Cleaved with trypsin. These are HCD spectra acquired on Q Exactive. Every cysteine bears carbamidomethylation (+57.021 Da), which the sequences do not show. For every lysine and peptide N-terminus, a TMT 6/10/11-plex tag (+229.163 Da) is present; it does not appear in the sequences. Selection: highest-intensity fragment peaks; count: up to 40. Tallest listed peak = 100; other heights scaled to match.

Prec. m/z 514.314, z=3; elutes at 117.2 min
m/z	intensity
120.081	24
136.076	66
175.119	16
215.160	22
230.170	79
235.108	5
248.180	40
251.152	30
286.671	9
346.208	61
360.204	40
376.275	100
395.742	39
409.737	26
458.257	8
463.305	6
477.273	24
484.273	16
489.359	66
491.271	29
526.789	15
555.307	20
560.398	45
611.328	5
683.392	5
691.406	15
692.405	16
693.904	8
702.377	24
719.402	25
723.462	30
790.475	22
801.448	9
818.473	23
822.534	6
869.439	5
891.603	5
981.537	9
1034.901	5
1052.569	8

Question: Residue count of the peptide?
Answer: Peptide length = 9 residues.

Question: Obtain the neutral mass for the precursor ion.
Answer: Applying (m/z − 1.00728) × 3 yields 1539.920 Da.

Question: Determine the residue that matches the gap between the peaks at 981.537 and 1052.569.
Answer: gap=71.032; residue=alanine (A); residue mass=71.037

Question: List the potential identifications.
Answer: RDAFVYAIK - very strong, 99%

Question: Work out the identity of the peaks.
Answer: 120.081 = imm(F); 136.076 = imm(Y); 230.170 = whole tag; 235.108 = int. YA; 251.152 = b2(2+); 286.671 = b3(2+); 360.204 = b4(2+); 376.275 = y1; 409.737 = b5(2+); 484.273 = b2-NH3; 489.359 = y2; 491.271 = b6(2+); 526.789 = b7(2+); 555.307 = b3-NH3; 560.398 = y3; 691.406 = a4; 702.377 = b4-NH3; 719.402 = b4; 723.462 = y4; 790.475 = a5; 801.448 = b5-NH3; 818.473 = b5; 822.534 = y5; 981.537 = b6; 1052.569 = b7

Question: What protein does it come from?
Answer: Transmembrane 9 superfamily member 3 (TM9SF3, Q9HD45), residues 117 to 125.

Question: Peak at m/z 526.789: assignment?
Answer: What appears at m/z 526.789 is b7(2+), namely the first 7 residues (RDAFVYA), charge 2+.

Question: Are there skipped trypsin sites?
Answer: Number missed: 1, directly after R1.

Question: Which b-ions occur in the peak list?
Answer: b2, b3, b4, b5, b6 and b7.